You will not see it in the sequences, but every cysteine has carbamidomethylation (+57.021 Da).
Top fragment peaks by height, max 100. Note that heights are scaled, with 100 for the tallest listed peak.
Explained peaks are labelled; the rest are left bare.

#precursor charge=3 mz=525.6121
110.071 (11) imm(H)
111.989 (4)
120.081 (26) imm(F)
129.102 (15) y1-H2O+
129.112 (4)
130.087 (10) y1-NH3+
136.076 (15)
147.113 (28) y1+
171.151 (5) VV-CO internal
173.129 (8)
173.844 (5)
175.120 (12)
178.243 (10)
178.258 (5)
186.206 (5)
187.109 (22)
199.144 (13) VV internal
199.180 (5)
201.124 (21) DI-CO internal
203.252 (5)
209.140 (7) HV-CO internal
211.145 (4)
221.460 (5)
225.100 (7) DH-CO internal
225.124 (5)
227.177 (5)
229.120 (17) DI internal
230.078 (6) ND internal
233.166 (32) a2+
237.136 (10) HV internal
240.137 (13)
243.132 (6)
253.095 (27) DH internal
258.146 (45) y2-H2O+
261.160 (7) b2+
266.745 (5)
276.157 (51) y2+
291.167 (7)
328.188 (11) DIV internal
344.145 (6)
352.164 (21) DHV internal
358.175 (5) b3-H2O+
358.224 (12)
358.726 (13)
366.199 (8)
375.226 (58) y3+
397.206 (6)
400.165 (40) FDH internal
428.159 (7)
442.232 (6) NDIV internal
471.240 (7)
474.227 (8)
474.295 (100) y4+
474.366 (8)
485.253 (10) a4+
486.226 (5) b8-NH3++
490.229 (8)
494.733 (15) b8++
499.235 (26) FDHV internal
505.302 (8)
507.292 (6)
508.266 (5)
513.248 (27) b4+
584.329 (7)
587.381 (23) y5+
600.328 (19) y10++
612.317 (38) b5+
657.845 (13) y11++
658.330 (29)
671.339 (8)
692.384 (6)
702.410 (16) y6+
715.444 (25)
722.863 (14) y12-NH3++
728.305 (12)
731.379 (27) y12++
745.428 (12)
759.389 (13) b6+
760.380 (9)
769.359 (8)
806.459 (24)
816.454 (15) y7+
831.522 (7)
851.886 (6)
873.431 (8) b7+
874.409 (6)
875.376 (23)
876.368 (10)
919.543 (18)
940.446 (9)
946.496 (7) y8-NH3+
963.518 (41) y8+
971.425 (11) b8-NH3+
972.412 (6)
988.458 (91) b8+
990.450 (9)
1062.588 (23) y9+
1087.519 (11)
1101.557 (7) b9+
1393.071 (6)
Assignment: LFDHVFNDIVVEK (99%)
Modified residues: none; Precursor error: +0.3 ppm; Intensity explained: 67%; Cleavages seen: 12 of 12; Species: Caenorhabditis elegans; Precursor neutral mass: 1573.814 Da

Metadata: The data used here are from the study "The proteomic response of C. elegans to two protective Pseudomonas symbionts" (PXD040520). Taxon: Caenorhabditis elegans. Peptides were produced with trypsin as the protease. How were the spectra acquired? On Orbitrap Fusion Lumos, using HCD.